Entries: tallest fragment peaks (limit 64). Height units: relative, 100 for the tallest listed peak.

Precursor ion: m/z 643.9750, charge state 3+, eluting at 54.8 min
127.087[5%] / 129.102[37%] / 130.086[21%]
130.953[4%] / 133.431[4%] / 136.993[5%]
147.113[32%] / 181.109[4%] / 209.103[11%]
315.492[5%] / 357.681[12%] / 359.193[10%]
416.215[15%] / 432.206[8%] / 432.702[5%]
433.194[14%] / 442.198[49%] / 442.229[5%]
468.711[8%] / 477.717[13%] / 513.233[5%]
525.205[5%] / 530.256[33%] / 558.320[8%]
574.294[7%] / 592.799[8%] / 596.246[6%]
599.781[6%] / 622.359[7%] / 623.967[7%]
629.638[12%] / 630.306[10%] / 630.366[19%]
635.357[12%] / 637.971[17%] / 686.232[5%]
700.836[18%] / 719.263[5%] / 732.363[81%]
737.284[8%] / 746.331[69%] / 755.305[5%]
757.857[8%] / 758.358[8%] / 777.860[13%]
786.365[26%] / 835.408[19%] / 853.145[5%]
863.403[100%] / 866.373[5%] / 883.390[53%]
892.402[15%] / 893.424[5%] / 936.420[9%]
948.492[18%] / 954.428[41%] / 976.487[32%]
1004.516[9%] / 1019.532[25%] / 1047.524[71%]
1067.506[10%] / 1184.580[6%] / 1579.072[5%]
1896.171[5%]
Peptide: (carb)-STRSVTGMLAHTDNGPDK
Confidence: 50%
Runners-up: other, probability 50%
Neutral mass: 1928.903 Da
Fragment matches: 147.113 is y1 +K, 359.193 is y3 +PD, 416.215 is y4 +G, 530.256 is y5 +N, 746.331 is y7 +TD, 883.390 is y8 +H, 442.198 is y8++, 954.428 is y9 +A, 477.717 is y9++, 1067.506 is y10 +L, 599.781 is y11++ +M, 574.294 is b5, 732.363 is b7 +TG, 863.403 is b8 +M, 432.206 is b8++, 976.487 is b9 +L, 1047.524 is b10 +A, 1184.580 is b11 +H, 592.799 is b11++, 700.836 is b13++ +TD, 757.857 is b14++ +N, 786.365 is b15++ +G, 892.402 is b17++ +PD, 129.102 is y1-H2O, 130.086 is y1-NH3, 513.233 is y5-NH3, 433.194 is y8-H2O++, 936.420 is y9-H2O, 468.711 is y9-H2O++, 357.681 is b7-H2O++, 835.408 is a8, 948.492 is a9, 1019.532 is a10, 637.971 is p-H2O+++, 181.109 is internal-AH-CO, 209.103 is internal-AH, 758.358 is b14++ 13C

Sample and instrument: Proteolysis was carried out with trypsin. The mass spectrometer used was Orbitrap Exploris 480, with HCD as the fragmentation method.